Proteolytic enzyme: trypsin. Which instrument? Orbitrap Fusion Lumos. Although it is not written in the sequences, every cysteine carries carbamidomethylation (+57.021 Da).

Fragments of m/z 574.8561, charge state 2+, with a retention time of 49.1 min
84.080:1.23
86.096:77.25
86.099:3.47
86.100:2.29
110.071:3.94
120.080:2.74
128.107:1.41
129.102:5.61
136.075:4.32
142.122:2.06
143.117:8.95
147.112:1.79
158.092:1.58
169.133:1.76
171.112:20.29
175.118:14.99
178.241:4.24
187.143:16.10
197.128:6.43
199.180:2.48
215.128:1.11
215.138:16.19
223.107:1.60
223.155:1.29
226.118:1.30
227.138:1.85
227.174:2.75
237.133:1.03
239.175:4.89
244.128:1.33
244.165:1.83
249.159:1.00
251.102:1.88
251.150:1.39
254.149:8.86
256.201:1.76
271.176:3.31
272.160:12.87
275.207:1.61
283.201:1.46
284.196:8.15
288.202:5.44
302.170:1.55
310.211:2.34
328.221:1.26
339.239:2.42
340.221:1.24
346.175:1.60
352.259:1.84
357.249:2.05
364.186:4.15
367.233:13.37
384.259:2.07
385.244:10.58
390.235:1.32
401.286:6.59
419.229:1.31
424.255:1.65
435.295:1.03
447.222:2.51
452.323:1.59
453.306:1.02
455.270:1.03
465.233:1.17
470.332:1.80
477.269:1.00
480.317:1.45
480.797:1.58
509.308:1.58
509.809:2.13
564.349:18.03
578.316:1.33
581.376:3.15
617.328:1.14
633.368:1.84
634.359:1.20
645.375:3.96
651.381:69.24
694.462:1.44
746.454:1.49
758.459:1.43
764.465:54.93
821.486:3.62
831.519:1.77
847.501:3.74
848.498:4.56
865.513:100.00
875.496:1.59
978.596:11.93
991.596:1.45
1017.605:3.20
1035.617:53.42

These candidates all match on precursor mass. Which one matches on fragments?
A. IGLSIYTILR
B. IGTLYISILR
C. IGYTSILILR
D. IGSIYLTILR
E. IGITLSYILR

E, namely IGITLSYILR.

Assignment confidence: 0.99
Ions assigned: {"175.118": "y1", "288.202": "y2", "401.286": "y3", "564.349": "y4", "651.381": "y5", "764.465": "y6", "865.513": "y7", "978.596": "y8", "1035.617": "y9", "171.112": "b2", "284.196": "b3", "385.244": "b4", "158.092": "y1-17", "271.176": "y2-17", "384.259": "y3-17", "633.368": "y5-18", "634.359": "y5-17", "746.454": "y6-18", "847.501": "y7-18", "424.255": "y7-18^2", "480.797": "y8-18^2", "1017.605": "y9-18", "509.308": "y9-18^2", "367.233": "b4-18", "480.317": "b5-18", "143.117": "a2", "256.201": "a3", "357.249": "a4", "187.143": "IT-28 internal", "197.128": "IT-18 internal", "199.180": "IL-28 internal", "215.138": "IT internal", "223.107": "SY-28 internal", "227.174": "IL internal", "251.102": "SY internal", "254.149": "GIT-18 internal", "272.160": "GIT internal", "302.170": "TLS internal", "310.211": "ITL-18 internal", "328.221": "ITL internal", "346.175": "LSY-18 internal", "364.186": "LSY internal", "390.235": "YIL internal", "465.233": "TLSY internal", "477.269": "LSYI internal", "86.096": "immonium L/I", "136.075": "immonium Y"}